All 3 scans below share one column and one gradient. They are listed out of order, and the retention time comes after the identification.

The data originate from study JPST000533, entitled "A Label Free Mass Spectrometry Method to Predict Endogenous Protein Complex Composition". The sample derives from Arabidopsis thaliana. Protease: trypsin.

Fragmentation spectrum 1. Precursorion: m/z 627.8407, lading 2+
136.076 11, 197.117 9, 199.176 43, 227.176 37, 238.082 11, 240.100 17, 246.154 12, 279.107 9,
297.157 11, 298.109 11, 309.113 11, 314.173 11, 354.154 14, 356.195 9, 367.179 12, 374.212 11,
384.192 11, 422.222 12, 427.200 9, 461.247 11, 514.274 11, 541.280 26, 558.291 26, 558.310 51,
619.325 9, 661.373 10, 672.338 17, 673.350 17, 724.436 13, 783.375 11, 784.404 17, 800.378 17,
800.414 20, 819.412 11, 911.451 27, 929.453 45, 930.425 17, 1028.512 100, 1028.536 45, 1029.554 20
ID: IIVEQNPSQAR, secure
Fragment ions:
ion	m/z
y2	246.15
y3	374.21
y4	461.25
y5	558.29
y6	672.34
y7	800.41
y8	929.45
y9	1028.51
b2	227.18
y5-NH3	541.28
y7-NH3	783.38
y8-H2O	911.45
p-NH3++	619.33
tR = 32.5 min

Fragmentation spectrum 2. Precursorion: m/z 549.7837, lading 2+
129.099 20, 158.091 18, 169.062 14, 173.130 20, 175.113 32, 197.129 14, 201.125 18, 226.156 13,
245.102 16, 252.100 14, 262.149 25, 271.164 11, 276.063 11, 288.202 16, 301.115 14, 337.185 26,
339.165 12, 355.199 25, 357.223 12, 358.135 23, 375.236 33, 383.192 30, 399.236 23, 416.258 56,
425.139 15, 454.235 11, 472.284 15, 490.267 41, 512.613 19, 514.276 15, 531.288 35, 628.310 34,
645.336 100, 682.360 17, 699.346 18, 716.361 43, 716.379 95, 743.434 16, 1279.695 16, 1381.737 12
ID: [-17.0265]-QASLANDQLR, secure
Fragment ions:
ion	m/z
y2	288.20
y3	416.26
y4	531.29
y5	645.34
y6	716.36
b4	383.19
b5	454.24
y1-NH3	158.09
y3-NH3	399.24
y5-NH3	628.31
y6-NH3	699.35
b3-H2O	252.10
a4	355.20
internal-AND	301.12
internal-NDQ	358.14
tR = 44.2 min

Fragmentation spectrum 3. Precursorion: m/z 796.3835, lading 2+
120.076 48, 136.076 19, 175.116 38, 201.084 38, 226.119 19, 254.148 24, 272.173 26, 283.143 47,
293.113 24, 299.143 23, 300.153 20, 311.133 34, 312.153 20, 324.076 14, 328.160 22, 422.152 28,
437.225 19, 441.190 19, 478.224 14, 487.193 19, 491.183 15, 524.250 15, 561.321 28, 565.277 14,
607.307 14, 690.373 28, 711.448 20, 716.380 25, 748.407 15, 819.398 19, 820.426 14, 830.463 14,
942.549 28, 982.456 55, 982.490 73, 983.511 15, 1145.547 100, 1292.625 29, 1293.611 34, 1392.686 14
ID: EAVFYYEEC[+57.0215]ILR, secure
Fragment ions:
ion	m/z
y1	175.12
y4	561.32
y5	690.37
y6	819.40
y7	982.46
y8	1145.55
b2	201.08
b3	300.15
internal-YEE	422.15
imm Y	136.08
tR = 73.6 min